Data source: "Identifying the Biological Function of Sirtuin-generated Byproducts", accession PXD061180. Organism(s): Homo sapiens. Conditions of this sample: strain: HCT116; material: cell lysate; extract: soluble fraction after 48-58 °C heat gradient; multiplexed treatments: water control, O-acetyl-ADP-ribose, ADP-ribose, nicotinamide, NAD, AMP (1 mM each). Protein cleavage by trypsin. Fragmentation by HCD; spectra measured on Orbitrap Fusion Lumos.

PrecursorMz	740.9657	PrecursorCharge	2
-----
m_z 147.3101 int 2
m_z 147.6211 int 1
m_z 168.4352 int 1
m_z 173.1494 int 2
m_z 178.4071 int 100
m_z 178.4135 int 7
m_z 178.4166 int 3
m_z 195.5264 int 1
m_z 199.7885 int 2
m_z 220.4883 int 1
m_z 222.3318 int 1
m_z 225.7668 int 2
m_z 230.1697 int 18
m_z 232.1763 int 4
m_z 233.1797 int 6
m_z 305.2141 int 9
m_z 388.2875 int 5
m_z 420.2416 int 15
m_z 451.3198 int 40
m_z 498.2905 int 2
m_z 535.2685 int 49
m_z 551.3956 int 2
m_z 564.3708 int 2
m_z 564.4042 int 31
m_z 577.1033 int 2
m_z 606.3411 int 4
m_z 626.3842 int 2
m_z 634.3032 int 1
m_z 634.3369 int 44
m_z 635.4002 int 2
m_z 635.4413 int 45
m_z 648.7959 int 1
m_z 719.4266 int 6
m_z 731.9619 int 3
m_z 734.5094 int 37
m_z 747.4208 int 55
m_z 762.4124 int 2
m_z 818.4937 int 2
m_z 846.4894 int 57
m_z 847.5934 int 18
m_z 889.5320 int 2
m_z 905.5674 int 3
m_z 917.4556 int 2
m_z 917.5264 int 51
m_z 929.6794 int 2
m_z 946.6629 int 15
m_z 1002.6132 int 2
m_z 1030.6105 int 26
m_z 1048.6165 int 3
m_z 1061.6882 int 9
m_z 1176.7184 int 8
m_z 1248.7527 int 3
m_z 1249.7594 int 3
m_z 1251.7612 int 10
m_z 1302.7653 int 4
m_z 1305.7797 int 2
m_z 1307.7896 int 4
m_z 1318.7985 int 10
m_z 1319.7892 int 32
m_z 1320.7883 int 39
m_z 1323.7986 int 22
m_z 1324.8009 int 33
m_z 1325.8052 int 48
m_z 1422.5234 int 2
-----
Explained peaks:
- 451.3198: y1
- 564.4042: y2
- 635.4413: y3
- 734.5094: y4
- 847.5934: y5
- 946.6629: y6
- 1061.6882: y7
- 420.2416: b1
- 535.2685: b2
- 634.3369: b3
- 747.4208: b4
- 846.4894: b5
- 917.5264: b6
- 1030.6105: b7
- 606.3411: a3
- 719.4266: a4
- 818.4937: a5
- 889.5320: a6
- 1002.6132: a7
- 731.9619: precursor-H2O++
- 305.2141: intact tag
Best hit: (tmtpro)-DDVIVALK(tmtpro)
How sure: very strong
Mods: a TMTpro tag on the N-terminus and a TMTpro tag on K8
Error: +0.7 ppm
Matched intensity: 56%
Bond coverage: 7 of 7
Neutral mass: 1479.917 Da